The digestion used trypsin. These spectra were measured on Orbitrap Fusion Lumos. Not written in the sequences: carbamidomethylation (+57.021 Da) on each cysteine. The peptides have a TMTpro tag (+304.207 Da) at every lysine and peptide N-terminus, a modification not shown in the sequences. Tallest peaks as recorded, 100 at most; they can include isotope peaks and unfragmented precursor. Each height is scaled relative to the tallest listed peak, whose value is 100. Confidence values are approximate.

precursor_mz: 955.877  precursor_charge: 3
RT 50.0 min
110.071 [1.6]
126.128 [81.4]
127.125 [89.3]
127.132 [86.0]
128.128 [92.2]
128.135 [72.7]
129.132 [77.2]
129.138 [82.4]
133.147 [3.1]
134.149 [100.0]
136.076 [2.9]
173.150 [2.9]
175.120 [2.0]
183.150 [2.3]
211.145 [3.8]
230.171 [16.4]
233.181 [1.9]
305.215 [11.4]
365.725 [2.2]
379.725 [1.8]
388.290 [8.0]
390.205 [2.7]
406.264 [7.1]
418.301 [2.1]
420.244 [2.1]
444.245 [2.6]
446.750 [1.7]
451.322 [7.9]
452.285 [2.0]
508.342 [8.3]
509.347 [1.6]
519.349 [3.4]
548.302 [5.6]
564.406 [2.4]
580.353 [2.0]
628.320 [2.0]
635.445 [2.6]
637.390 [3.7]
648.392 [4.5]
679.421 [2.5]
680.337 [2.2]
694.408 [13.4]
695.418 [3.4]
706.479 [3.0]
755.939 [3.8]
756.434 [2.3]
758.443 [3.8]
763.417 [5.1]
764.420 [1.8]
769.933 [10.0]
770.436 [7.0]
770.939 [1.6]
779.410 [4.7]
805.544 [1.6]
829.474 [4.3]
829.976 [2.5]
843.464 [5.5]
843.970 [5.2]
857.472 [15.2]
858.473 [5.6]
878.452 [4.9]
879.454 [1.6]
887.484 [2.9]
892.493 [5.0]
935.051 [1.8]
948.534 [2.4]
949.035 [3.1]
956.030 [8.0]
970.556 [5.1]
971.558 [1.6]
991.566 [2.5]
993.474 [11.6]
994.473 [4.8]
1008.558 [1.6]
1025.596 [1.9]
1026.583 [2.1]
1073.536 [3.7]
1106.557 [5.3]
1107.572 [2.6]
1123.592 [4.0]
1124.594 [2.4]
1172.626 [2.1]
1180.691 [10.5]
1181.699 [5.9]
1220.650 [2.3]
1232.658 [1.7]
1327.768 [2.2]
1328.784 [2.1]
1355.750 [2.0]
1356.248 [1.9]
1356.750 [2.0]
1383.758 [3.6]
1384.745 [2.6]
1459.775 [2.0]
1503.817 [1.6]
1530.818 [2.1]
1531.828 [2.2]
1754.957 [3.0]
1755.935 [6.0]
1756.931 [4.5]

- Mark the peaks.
  451.322 y1, 508.342 y2, 637.390 y3, 694.408 y4, 857.472 y5, 970.556 y6, 1180.691 y8, 1327.768 y9, 406.264 b1, 519.349 b2, 648.392 b3, 763.417 b4, 878.452 b5, 993.474 b6, 1106.557 b7, 769.933 b8 2+, 843.464 b9 2+, 948.534 b11 2+, 183.150 int PL-CO, 211.145 int PL, 136.076 immonium Y, 305.215 cleaved tag, 126.128 reporter ion, 127.125 reporter ion, 127.132 reporter ion, 128.128 reporter ion, 128.135 reporter ion, 129.132 reporter ion, 129.138 reporter ion, 133.147 reporter ion, 134.149 reporter ion, 509.347 y2 isotope, 764.420 b4 isotope, 770.436 b8 2+ isotope, 770.939 b8 2+ 2nd isotope, 843.970 b9 2+ isotope, 858.473 y5 isotope, 879.454 b5 isotope, 949.035 b11 2+ isotope, 971.558 y6 isotope, 994.473 b6 isotope, 1181.699 y8 isotope

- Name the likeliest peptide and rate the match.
  - TIEDDDLKFPLIYGEGK 99%